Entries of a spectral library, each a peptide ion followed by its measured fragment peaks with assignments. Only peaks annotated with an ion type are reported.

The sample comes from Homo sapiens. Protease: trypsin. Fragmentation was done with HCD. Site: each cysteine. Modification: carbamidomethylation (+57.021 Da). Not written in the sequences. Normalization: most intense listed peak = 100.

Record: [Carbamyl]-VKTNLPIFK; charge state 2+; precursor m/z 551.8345
115.087 5% a1 / 120.081 74% Imm-F /
129.102 100% y1-H2O / 130.086 26% y1-NH3 /
147.113 44% y1 / 254.149 19% b2-NH3 /
271.176 17% b2 / 276.170 11% y2-H2O /
294.181 55% y2 / 311.170 5% int(TNL-H2O) /
325.187 9% int(NLP) / 329.181 20% int(TNL) /
358.212 18% int(PIF) / 372.224 6% b3 /
407.263 7% y3 / 426.236 10% int(TNLP) /
504.317 94% y4 / 582.322 5% b5-NH3 /
617.401 16% y5 / 731.443 14% y6 /
832.492 41% y7
ID confidence: 99%